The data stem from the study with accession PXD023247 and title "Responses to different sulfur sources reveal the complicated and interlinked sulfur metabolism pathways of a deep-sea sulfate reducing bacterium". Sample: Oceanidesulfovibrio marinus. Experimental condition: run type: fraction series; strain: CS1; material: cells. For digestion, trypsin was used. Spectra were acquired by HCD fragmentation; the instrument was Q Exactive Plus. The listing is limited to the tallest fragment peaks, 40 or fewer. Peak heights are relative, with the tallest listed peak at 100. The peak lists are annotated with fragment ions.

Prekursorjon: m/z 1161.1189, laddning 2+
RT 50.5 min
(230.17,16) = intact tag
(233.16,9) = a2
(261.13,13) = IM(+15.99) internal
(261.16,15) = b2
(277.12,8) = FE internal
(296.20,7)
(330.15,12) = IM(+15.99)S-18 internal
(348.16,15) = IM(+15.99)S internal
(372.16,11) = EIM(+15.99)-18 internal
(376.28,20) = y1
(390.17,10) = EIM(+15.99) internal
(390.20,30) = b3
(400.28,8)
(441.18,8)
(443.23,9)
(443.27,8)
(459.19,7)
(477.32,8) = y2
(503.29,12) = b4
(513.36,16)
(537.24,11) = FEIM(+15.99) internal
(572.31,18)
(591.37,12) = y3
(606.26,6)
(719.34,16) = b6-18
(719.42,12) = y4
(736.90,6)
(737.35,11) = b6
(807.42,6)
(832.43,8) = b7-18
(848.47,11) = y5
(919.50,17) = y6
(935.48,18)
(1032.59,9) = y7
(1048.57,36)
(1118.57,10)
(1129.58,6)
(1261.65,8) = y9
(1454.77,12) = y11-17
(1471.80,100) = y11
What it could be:
- LFEIM(+15.99)SIPLNDIAEQNTK(+229.16) [99%]
Modified residues: oxidation on M5 and a TMT 6/10/11-plex tag on K18 | Theoretical neutral mass: 2320.2187 Da | Intensity explained: 70% | Backbone bonds with an ion: 13 of 17 | Organism: Oceanidesulfovibrio marinus | Measured neutral mass: 2320.223 Da